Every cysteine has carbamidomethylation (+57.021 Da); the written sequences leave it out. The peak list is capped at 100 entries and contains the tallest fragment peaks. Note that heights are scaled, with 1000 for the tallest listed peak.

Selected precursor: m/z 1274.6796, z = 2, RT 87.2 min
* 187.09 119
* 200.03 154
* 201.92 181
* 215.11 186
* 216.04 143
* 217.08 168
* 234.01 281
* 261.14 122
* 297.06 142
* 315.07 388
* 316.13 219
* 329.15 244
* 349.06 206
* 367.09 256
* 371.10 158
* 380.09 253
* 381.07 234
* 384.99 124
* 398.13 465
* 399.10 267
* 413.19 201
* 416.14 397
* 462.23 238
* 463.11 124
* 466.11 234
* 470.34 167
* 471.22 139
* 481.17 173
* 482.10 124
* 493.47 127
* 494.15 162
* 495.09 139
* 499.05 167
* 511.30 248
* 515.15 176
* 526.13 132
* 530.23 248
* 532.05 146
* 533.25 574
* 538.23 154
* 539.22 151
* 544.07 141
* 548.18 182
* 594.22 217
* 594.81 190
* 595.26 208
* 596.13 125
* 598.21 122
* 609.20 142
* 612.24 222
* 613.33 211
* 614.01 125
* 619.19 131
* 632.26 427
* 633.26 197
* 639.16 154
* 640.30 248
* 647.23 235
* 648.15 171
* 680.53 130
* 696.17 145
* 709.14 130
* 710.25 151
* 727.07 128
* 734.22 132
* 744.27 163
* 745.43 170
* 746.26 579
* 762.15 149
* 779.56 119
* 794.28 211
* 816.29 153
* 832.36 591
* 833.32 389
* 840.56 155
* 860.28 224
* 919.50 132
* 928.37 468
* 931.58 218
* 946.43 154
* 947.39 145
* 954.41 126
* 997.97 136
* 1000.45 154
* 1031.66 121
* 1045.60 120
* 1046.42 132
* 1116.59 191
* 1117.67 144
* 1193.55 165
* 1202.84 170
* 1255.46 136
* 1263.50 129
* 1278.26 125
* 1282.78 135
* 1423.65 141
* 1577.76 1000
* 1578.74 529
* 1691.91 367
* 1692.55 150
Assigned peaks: y2+ = 234.01, y3+ = 349.06, y4+ = 462.23, y5+ = 533.25, y6+ = 632.26, y7+ = 745.43, y8+ = 832.36, y9+ = 931.58, y11+ = 1193.55, y13+ = 1423.65, y15+ = 1577.76, y16+ = 1691.91, b2+ = 201.92, b3+ = 315.07, b4+ = 416.14, b7+ = 744.27, y2-NH3+ = 217.08, b3-H2O+ = 297.06, b4-H2O+ = 398.13, b5-H2O+ = 511.30, b6-H2O+ = 612.24, b9-NH3+ = 954.41, y6+ isotope = 633.26, y8+ isotope = 833.32, y15+ isotope = 1578.74
Match: NSITLTNLNPGTEYVVSIVALN[Deamidated]SK
How sure: 0.98
Molecular formula: C112H186N28O39
Monoisotopic mass: 2547.3432 Da
Precursor error: +0.6 ppm
Share of listed intensity explained: 38%
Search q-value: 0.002
Measured neutral mass: 2547.345 Da
Stretches of unproven order: N1-S2, L5-N7, P10-G11, T12-E13, Y14-V15, S23-K24

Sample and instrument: The protease used was trypsin. Fragmentation mode: HCD. MS2 resolution: low (0.5 m/z tolerance).